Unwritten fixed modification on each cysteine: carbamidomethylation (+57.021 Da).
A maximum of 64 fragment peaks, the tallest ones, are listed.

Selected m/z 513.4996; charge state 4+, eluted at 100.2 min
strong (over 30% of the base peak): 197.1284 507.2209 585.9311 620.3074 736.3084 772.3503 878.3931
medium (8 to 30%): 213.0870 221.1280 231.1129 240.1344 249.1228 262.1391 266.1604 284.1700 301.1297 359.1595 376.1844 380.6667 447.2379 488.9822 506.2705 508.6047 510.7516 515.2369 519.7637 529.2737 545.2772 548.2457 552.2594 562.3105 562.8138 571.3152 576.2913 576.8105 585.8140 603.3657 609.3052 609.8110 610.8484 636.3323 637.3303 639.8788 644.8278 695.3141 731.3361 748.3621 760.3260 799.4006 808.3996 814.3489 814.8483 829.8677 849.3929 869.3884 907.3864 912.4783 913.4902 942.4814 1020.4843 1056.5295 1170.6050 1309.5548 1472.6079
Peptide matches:
  VPVPDERFDFLCQ[Deamidated]YHK (prob. 99%)
Mods: deamidation on Q13
Calculated monoisotopic mass: 2049.9618 Da
Bonds covered: 8 of 15
Source protein: Obg-like ATPase 1 (OLA1, Q9NTK5)
Organism: Homo sapiens
Order not fixed by the main ion series: V1-P2, E6-F10, C12-Q13, H15-K16
Peak identities: 197.13 (b2), 266.16 (y2-H2O), 284.17 (y2), 376.18 (DFL internal), 447.24 (y3), 515.24 (y11^3+), 548.25 (DERF internal), 585.93 (y13^3+), 736.31 (y5), 760.33 (PDERFD internal), 772.35 (y11^2+), 829.87 (y12^2+), 849.39 (y6), 869.39 (y13-H2O^2+), 878.39 (y13^2+)

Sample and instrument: Derived from Homo sapiens. Experimental condition: run type: fraction series; material: cell lysate tryptic digest; method: 2D SCX-RP UHPLC-MS/MS, long gradients; fraction: SCX 100 mM salt step. The proteins underwent trypsin digestion. The experiment used HCD for fragmentation.